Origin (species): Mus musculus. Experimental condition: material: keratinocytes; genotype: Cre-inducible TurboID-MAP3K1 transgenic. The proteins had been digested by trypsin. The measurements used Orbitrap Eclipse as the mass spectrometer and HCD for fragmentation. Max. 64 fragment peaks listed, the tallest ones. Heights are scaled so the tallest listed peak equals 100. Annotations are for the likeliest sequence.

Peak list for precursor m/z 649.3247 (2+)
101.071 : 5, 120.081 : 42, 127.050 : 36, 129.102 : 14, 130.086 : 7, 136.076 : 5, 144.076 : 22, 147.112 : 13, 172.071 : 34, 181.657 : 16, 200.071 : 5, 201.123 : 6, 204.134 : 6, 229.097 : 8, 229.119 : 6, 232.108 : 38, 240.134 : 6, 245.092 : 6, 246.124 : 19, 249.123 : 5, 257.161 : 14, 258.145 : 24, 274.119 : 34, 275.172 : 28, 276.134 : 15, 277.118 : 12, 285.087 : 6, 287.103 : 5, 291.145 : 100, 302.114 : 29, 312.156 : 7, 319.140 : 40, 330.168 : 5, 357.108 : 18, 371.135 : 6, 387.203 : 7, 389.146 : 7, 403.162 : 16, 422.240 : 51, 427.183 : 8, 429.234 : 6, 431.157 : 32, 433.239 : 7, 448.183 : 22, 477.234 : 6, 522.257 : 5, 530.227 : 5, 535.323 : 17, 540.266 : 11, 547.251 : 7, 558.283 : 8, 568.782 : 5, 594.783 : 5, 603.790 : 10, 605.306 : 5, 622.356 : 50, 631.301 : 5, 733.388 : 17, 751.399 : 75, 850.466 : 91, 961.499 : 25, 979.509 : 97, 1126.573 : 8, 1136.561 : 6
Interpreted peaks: y1 +K at 147.112 | y2 +Q at 275.172 | y3 +F at 422.240 | y4 +L at 535.323 | y5 +S at 622.356 | y6 +E at 751.399 | y7 +V at 850.466 | y8 +E at 979.509 | y9 +F at 1126.573 | b1 +[Carbamidomethyl]-N at 172.071 | b2 +F at 319.140 | b3 +E at 448.183 | b4 +V at 547.251 | y1-H2O at 129.102 | y1-NH3 at 130.086 | y2-H2O at 257.161 | y2-NH3 at 258.145 | y6-H2O at 733.388 | y8-H2O at 961.499 | b2-NH3 at 302.114 | b3-NH3 at 431.157 | b4-NH3 at 530.227 | a1 at 144.076 | a2 at 291.145 | int. SL at 201.123 | int. EV at 229.119 | int. FE-CO at 249.123 | int. FQ at 276.134 | int. FE at 277.118 | int. ESL-H2O at 312.156 | int. ESL at 330.168 | int. VESL at 429.234 | int. ESLF at 477.234 | imm. Q at 101.071 | imm. F at 120.081
Leading candidate: [Carbamidomethyl]-NFEVESLFQK
How sure: 0.70
Could also be: none